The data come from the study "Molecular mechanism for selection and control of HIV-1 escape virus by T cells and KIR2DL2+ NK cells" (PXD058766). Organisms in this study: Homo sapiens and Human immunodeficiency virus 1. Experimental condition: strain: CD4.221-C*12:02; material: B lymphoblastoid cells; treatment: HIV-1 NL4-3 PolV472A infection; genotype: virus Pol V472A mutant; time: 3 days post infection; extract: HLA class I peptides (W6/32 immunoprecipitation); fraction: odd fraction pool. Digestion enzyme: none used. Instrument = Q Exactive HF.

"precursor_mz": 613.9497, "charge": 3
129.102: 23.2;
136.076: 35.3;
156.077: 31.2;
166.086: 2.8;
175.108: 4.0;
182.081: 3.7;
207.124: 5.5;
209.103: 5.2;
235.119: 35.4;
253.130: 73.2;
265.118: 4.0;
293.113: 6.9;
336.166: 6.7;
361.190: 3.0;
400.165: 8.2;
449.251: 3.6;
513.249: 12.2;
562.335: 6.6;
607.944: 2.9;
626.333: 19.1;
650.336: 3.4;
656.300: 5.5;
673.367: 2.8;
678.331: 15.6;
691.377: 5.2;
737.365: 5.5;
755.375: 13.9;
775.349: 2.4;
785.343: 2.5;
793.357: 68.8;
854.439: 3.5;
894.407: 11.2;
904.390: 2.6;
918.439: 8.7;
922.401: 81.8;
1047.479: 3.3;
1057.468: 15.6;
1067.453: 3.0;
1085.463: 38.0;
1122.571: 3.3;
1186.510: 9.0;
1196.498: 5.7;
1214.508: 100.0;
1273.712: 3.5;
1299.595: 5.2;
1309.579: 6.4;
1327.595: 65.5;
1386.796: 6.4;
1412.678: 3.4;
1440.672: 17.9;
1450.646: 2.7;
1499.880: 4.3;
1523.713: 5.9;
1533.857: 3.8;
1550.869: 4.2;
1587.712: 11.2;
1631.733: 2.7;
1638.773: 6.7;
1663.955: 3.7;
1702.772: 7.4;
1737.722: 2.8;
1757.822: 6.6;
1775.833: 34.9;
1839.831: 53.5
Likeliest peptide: HARSPEDEYELLM(+15.99)PH
Estimated confidence: confident
Elemental formula: C79H118N22O27S
Calculated monoisotopic mass: 1838.8257 Da
Error: +0.8 ppm
Share of listed intensity explained: 87%
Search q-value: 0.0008
Protein match: Germinal center-associated signaling and motility protein (GCSAM, Q8N6F7)
Taxon: Homo sapiens
Precursor neutral mass: 1838.827 Da
Peak labels: 136.08: Imm-Y, 156.08: y1, 209.10: b2, 235.12: y2-H2O, 253.13: y2, 265.12: int(EY-CO), 293.11: int(EY), 336.17: y3-CH4SO, 400.17: y3, 449.25: y4-CH4SO, 513.25: y4, 562.34: y5-CH4SO, 607.94: p-H2O^3, 626.33: y5, 650.34: a6, 678.33: b6, 691.38: y6-CH4SO, 737.37: y6-H2O, 755.38: y6, 775.35: b7-H2O, 793.36: b7, 854.44: y7-CH4SO, 894.41: a8, 904.39: b8-H2O, 918.44: y7, 922.40: b8, 1047.48: y8, 1057.47: a9, 1067.45: b9-H2O, 1085.46: b9, 1186.51: a10, 1196.50: b10-H2O, 1214.51: b10, 1299.60: a11, 1309.58: b11-H2O, 1327.60: b11, 1412.68: a12, 1440.67: b12, 1523.71: b13-CH4SO, 1587.71: b13, 1631.73: y13, 1638.77: y14-CH4SO, 1702.77: y14, 1839.83: p